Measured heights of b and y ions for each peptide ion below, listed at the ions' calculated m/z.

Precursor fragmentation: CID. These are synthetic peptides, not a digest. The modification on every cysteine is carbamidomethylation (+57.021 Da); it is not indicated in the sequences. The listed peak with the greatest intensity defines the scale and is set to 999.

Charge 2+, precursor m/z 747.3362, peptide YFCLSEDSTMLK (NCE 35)
260.197	34	y2+
311.139	35	b2+
391.237	88	y3+
412.197	47	y7++
471.170	216	b3+
492.285	84	y4+
512.255	118	y9++
579.317	101	y5+
584.254	429	b4+
592.270	117	y10++
671.286	251	b5+
800.328	87	b6+
823.387	164	y7+
910.419	999	y8+
915.355	105	b7+
1002.387	97	b8+
1023.503	437	y9+
1103.435	43	b9+
1183.533	142	y10+
1234.475	54	b10+
1330.602	107	y11+
1347.560	481	b11+

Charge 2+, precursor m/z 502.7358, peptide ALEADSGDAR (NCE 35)
175.119	92	y1+
185.128	456	b2+
246.156	195	y2+
253.122	9	y5++
310.635	28	y6++
314.171	300	b3+
346.154	15	y7++
361.183	70	y3+
385.208	379	b4+
410.675	441	y8++
418.204	410	y4+
467.217	113	y9++
587.267	221	b6+
620.263	650	y6+
644.289	46	b7+
691.301	857	y7+
759.316	72	b8+
820.343	999	y8+
830.353	47	b9+
933.427	1	y9+

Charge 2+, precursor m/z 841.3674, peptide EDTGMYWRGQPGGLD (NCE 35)
245.077	2	b2+
247.129	5	y2+
304.150	13	y3+
346.124	2	b3+
361.172	16	y4+
400.206	2	y8++
403.146	3	b4+
458.225	853	y5+
493.246	3	y9++
520.219	4	b8++
534.186	28	b5+
548.729	3	b9++
574.778	4	y10++
586.283	15	y6+
612.759	7	b10++
640.298	18	y11++
643.305	44	y7+
661.285	27	b11++
689.796	24	b12++
697.250	62	b6+
718.307	67	b13++
719.333	74	y13++
774.849	232	b14++
776.846	15	y14++
799.406	113	y8+
883.329	40	b7+
985.485	146	y9+
1039.430	81	b8+
1096.452	23	b9+
1148.548	113	y10+
1224.510	999	b10+
1279.589	13	y11+
1321.563	32	b11+
1336.610	13	y12+
1378.584	14	b12+
1435.606	13	b13+
1437.658	1	y13+
1552.685	1	y14+

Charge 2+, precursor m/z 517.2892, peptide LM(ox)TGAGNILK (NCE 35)
147.113	7	y1+
260.197	67	y2+
261.127	285	b2+
308.195	1	y6++
362.174	81	b3+
373.281	22	y3+
387.229	11	y8++
419.196	30	b4+
460.747	129	y9++
487.324	33	y4+
490.233	39	b5+
544.345	102	y5+
547.254	5	b6+
615.382	55	y6+
661.297	10	b7+
672.404	216	y7+
773.452	999	y8+
774.381	350	b8+
887.466	52	b9+
920.487	37	y9+

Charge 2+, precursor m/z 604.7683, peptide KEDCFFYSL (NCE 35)
219.134	375	y2+
258.145	9	b2+
267.105	3	b4++
340.639	1	b5++
373.172	27	b3+
382.197	291	y3+
414.173	8	b6++
495.705	69	b7++
529.266	190	y4+
533.202	102	b4+
539.221	565	b8++
676.334	79	y5+
680.271	296	b5+
827.339	610	b6+
836.365	24	y6+
951.392	24	y7+
990.403	999	b7+
1077.435	372	b8+
1080.434	2	y8+

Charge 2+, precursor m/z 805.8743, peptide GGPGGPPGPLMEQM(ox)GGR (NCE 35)
269.124	21	b4+
289.162	16	y3+
326.146	40	b5+
423.199	43	b6+
436.197	33	y4+
469.215	6	y8++
517.742	8	y9++
520.251	28	b7+
546.252	17	y10++
564.256	42	y5+
577.273	60	b8+
594.779	27	y11++
643.305	999	y12++
671.816	118	y13++
674.326	92	b9+
693.298	82	y6+
700.326	20	y14++
748.853	524	y15++
777.364	113	y16++
787.410	538	b10+
824.339	41	y7+
918.450	185	b11+
937.423	6	y8+
1034.476	131	y9+
1047.493	47	b12+
1091.497	58	y10+
1175.551	29	b13+
1188.550	182	y11+
1285.603	126	y12+
1322.587	14	b14+
1379.608	2	b15+
1399.646	16	y14+
1436.630	16	b16+

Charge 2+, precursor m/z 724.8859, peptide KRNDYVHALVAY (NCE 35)
253.118	24	y2+
285.203	5	b2+
337.187	4	y6++
352.187	17	y3+
399.246	10	b3+
457.236	23	b7++
465.271	89	y4+
468.253	3	y8++
492.754	87	b8++
514.273	130	b4+
536.308	26	y5+
549.296	440	b9++
598.830	798	b10++
634.349	999	b11++
673.367	35	y6+
677.337	18	b5+
772.435	12	y7+
776.405	68	b6+
913.464	73	b7+
935.499	34	y8+
984.501	97	b8+
1050.526	23	y9+
1097.585	31	b9+
1164.568	3	y10+
1196.653	9	b10+
1267.691	25	b11+
1320.670	1	y11+

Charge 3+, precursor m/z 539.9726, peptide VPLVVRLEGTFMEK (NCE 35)
197.128	46	b2+
204.102	4	y3++
276.155	5	y2+
310.213	77	b3+
328.160	7	y5++
332.729	14	b6++
389.271	8	b7++
407.196	11	y3+
409.281	107	b4+
421.192	9	y7++
477.734	27	y8++
532.827	31	b10++
554.264	7	y4+
555.784	29	y9++
605.318	258	y10++
606.361	58	b11++
654.853	322	y11++
655.312	322	y5+
664.450	7	b6+
671.881	38	b12++
711.395	999	y12++
712.333	182	y6+
736.403	33	b13++
759.921	521	y13++
777.535	5	b7+
841.376	3	y7+
906.577	5	b8+
954.460	4	y8+
963.599	4	b9+
1064.646	2	b10+
1110.561	2	y9+
1211.715	2	b11+
1342.755	1	b12+

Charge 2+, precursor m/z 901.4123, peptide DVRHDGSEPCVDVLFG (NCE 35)
336.192	10	y3+
371.204	12	b3+
435.260	9	y4+
448.696	5	b8++
497.223	20	b9++
508.263	46	b4+
550.287	24	y5+
577.238	28	b10++
623.290	120	b5+
626.772	93	b11++
649.356	16	y6+
680.311	27	b6+
684.286	512	b12++
716.314	44	y13++
733.820	708	b13++
767.343	65	b7+
790.362	999	b14++
794.365	50	y14++
809.386	58	y7+
843.899	85	y15++
863.896	870	b15++
896.386	2	b8+
906.439	13	y8+
993.438	14	b9+
1035.482	25	y9+
1122.514	4	y10+
1153.469	16	b10+
1179.535	17	y11+
1252.537	69	b11+
1294.562	8	y12+
1367.564	58	b12+
1431.621	15	y13+
1466.633	44	b13+
1579.717	15	b14+
1587.722	3	y14+

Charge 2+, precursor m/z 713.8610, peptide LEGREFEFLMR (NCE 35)
243.134	12	b2+
293.153	1	b5++
300.155	7	b3+
306.159	16	y2+
348.181	3	y5++
419.243	18	y3+
431.209	5	b7++
456.257	32	b4+
486.236	11	y7++
504.743	27	b8++
564.287	19	y8++
566.312	220	y4+
585.299	49	b5+
592.798	999	y9++
626.805	7	b10++
657.319	34	y10++
695.354	92	y5+
732.367	15	b6+
842.423	98	y6+
861.410	220	b7+
971.466	98	y7+
1008.479	68	b8+
1121.563	76	b9+
1127.567	2	y8+
1184.588	11	y9+
1252.603	99	b10+

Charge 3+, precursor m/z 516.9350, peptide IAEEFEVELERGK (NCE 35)
147.113	1	y1+
180.621	2	y3++
185.128	58	b2+
204.134	2	y2+
245.143	4	y4++
301.685	1	y5++
314.171	10	b3+
360.235	5	y3+
366.206	4	y6++
415.740	20	y7++
443.214	15	b4+
480.261	14	y8++
489.278	15	y4+
553.796	37	y9++
590.282	6	b5+
602.362	8	y5+
618.317	76	y10++
682.838	999	y11++
718.357	559	y12++
719.325	76	b6+
731.405	5	y6+
818.393	3	b7+
830.473	2	y7+
947.436	2	b8+
1060.520	1	b9+

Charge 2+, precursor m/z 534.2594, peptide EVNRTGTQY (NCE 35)
182.081	313	y1+
229.118	26	b2+
250.135	2	b4++
310.140	311	y2+
329.169	121	b6++
343.161	24	b3+
363.182	2	y6++
379.693	47	b7++
411.187	218	y3+
420.204	89	y7++
443.723	999	b8++
468.209	137	y4+
469.738	163	y8++
499.262	190	b4+
569.257	82	y5+
600.310	117	b5+
657.331	75	b6+
725.358	51	y6+
758.379	395	b7+
839.401	99	y7+
886.438	177	b8+
938.469	8	y8+